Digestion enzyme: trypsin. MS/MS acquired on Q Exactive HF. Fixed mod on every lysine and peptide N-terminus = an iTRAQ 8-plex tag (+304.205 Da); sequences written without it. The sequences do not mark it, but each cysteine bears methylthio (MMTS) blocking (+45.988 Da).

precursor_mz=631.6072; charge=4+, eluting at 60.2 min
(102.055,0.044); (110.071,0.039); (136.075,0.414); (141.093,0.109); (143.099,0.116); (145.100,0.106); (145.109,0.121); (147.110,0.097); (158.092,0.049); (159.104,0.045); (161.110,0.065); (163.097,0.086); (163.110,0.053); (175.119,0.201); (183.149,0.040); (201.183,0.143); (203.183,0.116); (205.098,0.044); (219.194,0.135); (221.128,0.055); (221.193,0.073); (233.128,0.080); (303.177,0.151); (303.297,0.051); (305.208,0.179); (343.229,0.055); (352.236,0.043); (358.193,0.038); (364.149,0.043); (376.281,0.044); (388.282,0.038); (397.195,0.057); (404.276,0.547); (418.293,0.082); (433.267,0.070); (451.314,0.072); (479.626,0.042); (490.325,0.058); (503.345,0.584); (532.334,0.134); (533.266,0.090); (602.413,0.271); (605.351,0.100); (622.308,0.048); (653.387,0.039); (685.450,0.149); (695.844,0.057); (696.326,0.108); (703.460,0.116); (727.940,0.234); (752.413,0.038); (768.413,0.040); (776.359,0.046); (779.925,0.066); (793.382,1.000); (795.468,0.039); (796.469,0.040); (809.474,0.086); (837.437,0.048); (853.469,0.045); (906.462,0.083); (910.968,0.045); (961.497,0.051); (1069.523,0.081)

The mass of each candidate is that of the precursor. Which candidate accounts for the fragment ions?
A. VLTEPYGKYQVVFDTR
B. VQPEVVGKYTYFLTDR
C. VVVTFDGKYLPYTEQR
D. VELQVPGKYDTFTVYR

The answer is VVVTFDGKYLPYTEQR, option C. Ion types: b and y; matched: 2 for A, 3 for B, 18 for C and 2 for D.

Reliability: 99%
Matched peaks:
* 175.119 = y1
* 303.177 = y2
* 533.266 = y4
* 696.326 = y5
* 793.382 = y6
* 397.195 = y6^2+
* 906.462 = y7
* 1069.523 = y8
* 779.925 = y10^2+
* 837.437 = y11^2+
* 910.968 = y12^2+
* 961.497 = y13^2+
* 404.276 = b1
* 503.345 = b2
* 602.413 = b3
* 703.460 = b4
* 727.940 = b8^2+
* 809.474 = b9^2+
* 158.092 = y1-17
* 776.359 = y6-17
* 685.450 = b4-18
* 376.281 = a1
* 364.149 = int TFD
* 490.325 = int GK
* 605.351 = int DGK
* 653.387 = int GKY
* 768.413 = int DGKY
* 102.055 = immonium E
* 136.075 = immonium Y
* 305.208 = whole tag